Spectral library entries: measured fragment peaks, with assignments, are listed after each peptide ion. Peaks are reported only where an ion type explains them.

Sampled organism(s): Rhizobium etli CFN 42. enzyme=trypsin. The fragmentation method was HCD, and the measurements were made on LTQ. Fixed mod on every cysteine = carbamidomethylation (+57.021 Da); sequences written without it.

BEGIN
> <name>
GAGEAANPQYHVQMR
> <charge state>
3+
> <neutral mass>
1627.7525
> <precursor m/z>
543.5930
{129.066, 187} [b2]
{175.120, 119} [y1]
{186.088, 193} [b3]
{257.125, 56} [AAN internal]
{258.109, 206} [AGE internal]
{287.136, 71} [a4]
{315.130, 70} [b4]
{329.147, 89} [AGEA internal]
{389.183, 45} [PQY internal]
{434.218, 123} [y3]
{472.726, 58} [y7-NH3^2]
{521.252, 48} [y8-NH3^2]
{529.765, 999} [y8^2]
{533.288, 137} [y4]
{537.588, 46} [parent-H2O^3]
{578.276, 79} [y9-NH3^2]
{586.787, 203} [y9^2]
{622.305, 148} [y10^2]
{657.824, 262} [y11^2]
{670.347, 258} [y5]
{742.347, 53} [y13-NH3^2]
{750.855, 111} [y13^2]
{833.411, 384} [y6]
{961.467, 92} [y7]
{1058.523, 560} [y8]
{1172.569, 79} [y9]
END
How sure: 0.99

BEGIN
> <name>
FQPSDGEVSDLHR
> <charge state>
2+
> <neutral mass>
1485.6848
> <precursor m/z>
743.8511
{120.081, 334} [imm F]
{157.098, 28} [PS-CO internal]
{158.093, 10} [y1-NH3]
{175.119, 132} [y1]
{185.093, 37} [PS internal]
{248.140, 12} [a2]
{259.108, 121} [b2-NH3]
{276.135, 224} [b2]
{282.110, 13} [PSD-H2O internal]
{300.120, 60} [PSD internal]
{312.178, 30} [y2]
{357.142, 12} [PSDG internal]
{425.263, 114} [y3]
{456.731, 11} [y8^2]
{486.184, 55} [PSDGE internal]
{514.247, 18} [y9^2]
{540.290, 26} [y4]
{557.761, 42} [y10^2]
{585.253, 26} [PSDGEV internal]
{597.281, 50} [y11-H2O^2]
{606.288, 463} [y11^2]
{627.322, 120} [y5]
{661.312, 27} [y12-H2O^2]
{661.809, 39} [y12-NH3^2]
{726.395, 144} [y6]
{855.429, 29} [y7]
{912.455, 198} [y8]
{1009.464, 12} [y9-H2O]
{1027.483, 152} [y9]
{1096.502, 18} [y10-H2O]
{1114.515, 173} [y10]
{1193.557, 44} [y11-H2O]
{1194.551, 48} [y11-NH3]
{1211.567, 999} [y11]
END
How sure: 0.99

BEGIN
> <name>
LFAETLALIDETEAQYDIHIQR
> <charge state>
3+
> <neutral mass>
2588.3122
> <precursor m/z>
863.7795
{120.081, 500} [imm F]
{175.120, 228} [y1]
{185.129, 117} [LA internal]
{201.088, 127} [AE internal]
{215.140, 100} [TL internal]
{219.113, 93} [FA internal]
{233.166, 999} [a2]
{261.161, 637} [b2]
{284.125, 124} [AET-H2O internal]
{286.177, 168} [TLA internal]
{298.213, 94} [LAL internal]
{302.135, 178} [AET internal]
{303.178, 326} [y2]
{332.198, 245} [b3]
{348.156, 103} [FAE internal]
{399.262, 102} [TLAL internal]
{415.217, 113} [AETL internal]
{416.263, 280} [y3]
{544.278, 96} [b5-H2O]
{553.322, 519} [y4]
{666.407, 377} [y5]
{728.400, 76} [b7-H2O]
{746.412, 82} [b7]
{751.868, 87} [y12^2]
{781.434, 354} [y6]
{809.381, 187} [y13^2]
{865.924, 239} [y14^2]
{922.466, 205} [y15^2]
{944.498, 552} [y7]
{957.985, 283} [y16^2]
{1014.526, 100} [y17^2]
{1065.050, 98} [y18^2]
{1072.558, 526} [y8]
{1143.595, 649} [y9]
{1156.577, 71} [y20-NH3^2]
{1165.090, 140} [y20^2]
{1272.638, 363} [y10]
{1373.686, 376} [y11]
{1502.728, 210} [y12]
{1617.756, 560} [y13]
{1730.839, 226} [y14]
{1843.923, 79} [y15]
END
How sure: 0.99

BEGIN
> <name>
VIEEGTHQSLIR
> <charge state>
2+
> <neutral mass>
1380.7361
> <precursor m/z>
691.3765
{110.072, 93} [imm H]
{158.093, 50} [y1-NH3]
{175.120, 462} [y1]
{185.165, 870} [a2]
{213.160, 384} [b2]
{243.135, 105} [IE internal]
{288.204, 70} [y2]
{342.204, 113} [b3]
{377.223, 77} [y6^2]
{456.259, 143} [y8^2]
{488.321, 194} [y4]
{511.773, 118} [y9-H2O^2]
{520.779, 173} [y9^2]
{576.295, 314} [y10-H2O^2]
{585.300, 415} [y10^2]
{616.379, 266} [y5]
{632.839, 51} [y11-H2O^2]
{641.843, 326} [y11^2]
{682.373, 108} [parent-H2O^2]
{682.862, 155} [parent-NH3^2]
{753.438, 350} [y6]
{854.487, 164} [y7]
{893.492, 51} [y8-H2O]
{911.509, 530} [y8]
{1040.552, 439} [y9]
{1151.582, 162} [y10-H2O]
{1169.594, 999} [y10]
{1282.679, 59} [y11]
END
How sure: 0.99